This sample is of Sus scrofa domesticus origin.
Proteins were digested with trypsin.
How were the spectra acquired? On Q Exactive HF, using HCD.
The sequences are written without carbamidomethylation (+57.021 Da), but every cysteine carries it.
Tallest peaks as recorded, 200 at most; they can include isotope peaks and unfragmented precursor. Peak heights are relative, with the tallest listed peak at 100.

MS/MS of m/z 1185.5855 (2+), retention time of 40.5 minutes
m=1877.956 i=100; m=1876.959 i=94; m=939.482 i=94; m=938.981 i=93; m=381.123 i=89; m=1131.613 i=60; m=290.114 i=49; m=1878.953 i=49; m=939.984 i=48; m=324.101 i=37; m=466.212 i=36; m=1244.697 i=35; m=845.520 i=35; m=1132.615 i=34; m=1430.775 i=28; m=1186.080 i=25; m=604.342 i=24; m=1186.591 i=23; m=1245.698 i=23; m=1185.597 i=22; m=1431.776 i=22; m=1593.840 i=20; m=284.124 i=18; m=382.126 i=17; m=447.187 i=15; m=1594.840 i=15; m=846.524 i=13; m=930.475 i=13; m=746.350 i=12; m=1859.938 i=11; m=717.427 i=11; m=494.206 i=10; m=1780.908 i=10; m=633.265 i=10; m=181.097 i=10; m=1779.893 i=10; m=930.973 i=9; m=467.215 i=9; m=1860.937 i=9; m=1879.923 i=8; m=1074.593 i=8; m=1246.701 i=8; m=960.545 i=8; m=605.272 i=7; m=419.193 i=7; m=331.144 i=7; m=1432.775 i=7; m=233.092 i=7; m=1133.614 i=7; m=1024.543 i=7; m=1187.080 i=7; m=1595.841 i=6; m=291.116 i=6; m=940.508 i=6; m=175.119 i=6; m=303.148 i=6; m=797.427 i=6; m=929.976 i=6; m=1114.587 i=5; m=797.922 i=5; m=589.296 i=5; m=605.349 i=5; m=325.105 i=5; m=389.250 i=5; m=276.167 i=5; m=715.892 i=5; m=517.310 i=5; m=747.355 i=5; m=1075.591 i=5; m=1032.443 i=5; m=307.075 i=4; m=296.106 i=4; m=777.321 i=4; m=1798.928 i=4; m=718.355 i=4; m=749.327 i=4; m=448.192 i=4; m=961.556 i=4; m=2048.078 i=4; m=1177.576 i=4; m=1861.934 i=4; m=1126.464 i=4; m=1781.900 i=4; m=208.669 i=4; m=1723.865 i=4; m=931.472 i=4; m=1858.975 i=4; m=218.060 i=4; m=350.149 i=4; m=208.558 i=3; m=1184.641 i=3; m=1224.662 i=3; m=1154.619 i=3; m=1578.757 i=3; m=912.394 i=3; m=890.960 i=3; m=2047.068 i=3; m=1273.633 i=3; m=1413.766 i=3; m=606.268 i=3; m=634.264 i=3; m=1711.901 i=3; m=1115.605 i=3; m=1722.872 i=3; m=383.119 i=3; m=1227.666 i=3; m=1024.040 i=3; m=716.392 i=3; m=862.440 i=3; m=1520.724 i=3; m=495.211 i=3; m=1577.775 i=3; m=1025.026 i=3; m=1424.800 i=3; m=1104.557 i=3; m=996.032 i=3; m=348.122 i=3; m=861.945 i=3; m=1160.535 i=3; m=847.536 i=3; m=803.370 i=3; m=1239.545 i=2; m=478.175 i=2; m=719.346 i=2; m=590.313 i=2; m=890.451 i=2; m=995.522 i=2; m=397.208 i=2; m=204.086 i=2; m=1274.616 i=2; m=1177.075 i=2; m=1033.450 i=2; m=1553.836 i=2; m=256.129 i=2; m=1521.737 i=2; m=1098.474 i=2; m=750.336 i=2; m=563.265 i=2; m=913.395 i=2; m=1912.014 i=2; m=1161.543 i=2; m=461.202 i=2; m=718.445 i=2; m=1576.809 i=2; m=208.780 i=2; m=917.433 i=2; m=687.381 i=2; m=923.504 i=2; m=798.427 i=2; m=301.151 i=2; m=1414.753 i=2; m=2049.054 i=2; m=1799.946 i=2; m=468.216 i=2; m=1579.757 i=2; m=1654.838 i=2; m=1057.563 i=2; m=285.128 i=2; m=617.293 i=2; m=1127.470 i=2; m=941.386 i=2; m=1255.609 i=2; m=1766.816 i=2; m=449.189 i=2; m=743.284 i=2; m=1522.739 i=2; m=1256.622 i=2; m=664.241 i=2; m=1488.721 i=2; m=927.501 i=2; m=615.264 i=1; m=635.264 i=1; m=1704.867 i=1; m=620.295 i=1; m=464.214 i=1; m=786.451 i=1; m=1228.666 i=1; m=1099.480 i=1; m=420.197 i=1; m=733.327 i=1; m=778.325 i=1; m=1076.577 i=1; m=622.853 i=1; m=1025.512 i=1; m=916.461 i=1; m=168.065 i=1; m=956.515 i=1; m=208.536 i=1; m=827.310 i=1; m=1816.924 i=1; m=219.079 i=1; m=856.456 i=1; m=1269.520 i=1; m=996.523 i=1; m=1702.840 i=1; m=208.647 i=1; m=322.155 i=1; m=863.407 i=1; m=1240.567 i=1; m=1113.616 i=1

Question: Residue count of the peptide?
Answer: It contains 20 residues.

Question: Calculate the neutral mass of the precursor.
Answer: 2369.156 Da [(m/z − 1.00728) × 2].

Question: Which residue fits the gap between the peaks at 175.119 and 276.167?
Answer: The distance between the peaks is 101.048, which fits the residue mass of threonine (T), 101.048.

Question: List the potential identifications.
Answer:
#1 YCGIPGEYWLGNDKISQLTR	0.99

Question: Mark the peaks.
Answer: 175.119 (y1); 276.167 (y2); 389.250 (y3); 517.310 (y4); 604.342 (y5); 717.427 (y6); 845.520 (y7); 960.545 (y8); 1074.593 (y9); 1131.613 (y10); 1244.697 (y11); 622.853 (y11 2+); 1430.775 (y12); 715.892 (y12 2+); 1593.840 (y13); 797.427 (y13 2+); 1722.872 (y14); 861.945 (y14 2+); 1779.893 (y15); 890.451 (y15 2+); 1876.959 (y16); 938.981 (y16 2+); 995.522 (y17 2+); 2047.068 (y18); 1024.040 (y18 2+); 324.101 (b2); 381.123 (b3); 494.206 (b4); 777.321 (b7); 1126.464 (b9); 1239.545 (b10); 1766.816 (b15); 1057.563 (y9-NH3); 1114.587 (y10-NH3); 1227.666 (y11-NH3); 1576.809 (y13-NH3); 1704.867 (y14-H2O); 1859.938 (y16-NH3); 929.976 (y16-H2O 2+); 930.475 (y16-NH3 2+); 296.106 (a2); 466.212 (a4); 749.327 (a7); 1098.474 (a9); 1177.075 (p-NH3 2+); 218.060 (int(CG)); 284.124 (int(PGE)); 322.155 (int(YW-CO)); 331.144 (int(CGI)); 350.149 (int(YW)); 397.208 (int(IPGE)); 447.187 (int(PGEY)); 633.265 (int(PGEYW)); 746.350 (int(PGEYWL)); 285.128 (int(PGE) isotope); 325.105 (b2 isotope); 382.126 (b3 isotope); 448.192 (int(PGEY) isotope); 467.215 (a4 isotope); 468.216 (a4 2nd isotope); 495.211 (b4 isotope); 605.349 (y5 isotope); 634.264 (int(PGEYW) isotope); 635.264 (int(PGEYW) 2nd isotope); 716.392 (y12 2+ isotope); 747.355 (int(PGEYWL) isotope); 750.336 (a7 isotope); 778.325 (b7 isotope); 797.922 (y13 2+ isotope); 798.427 (y13 2+ 2nd isotope); 846.524 (y7 isotope); 862.440 (y14 2+ isotope); 890.960 (y15 2+ isotope); 930.973 (y16-NH3 2+ isotope); 931.472 (y16-NH3 2+ 2nd isotope); 939.482 (y16 2+ isotope); 939.984 (y16 2+ 2nd isotope); 961.556 (y8 isotope); 996.032 (y17 2+ isotope); 1075.591 (y9 isotope); 1099.480 (a9 isotope); 1127.470 (b9 isotope); 1132.615 (y10 isotope); 1133.614 (y10 2nd isotope); 1177.576 (p-NH3 2+ isotope); 1228.666 (y11-NH3 isotope); 1245.698 (y11 isotope); 1246.701 (y11 2nd isotope); 1431.776 (y12 isotope); 1432.775 (y12 2nd isotope); 1594.840 (y13 isotope); 1595.841 (y13 2nd isotope); 1723.865 (y14 isotope); 1780.908 (y15 isotope); 1781.900 (y15 2nd isotope); 1860.937 (y16-NH3 isotope); 1861.934 (y16-NH3 2nd isotope); 1877.956 (y16 isotope); 1878.953 (y16 2nd isotope); 2048.078 (y18 isotope)

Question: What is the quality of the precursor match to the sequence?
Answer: Error in ppm: +3.8 (calculated m/z 1185.5810).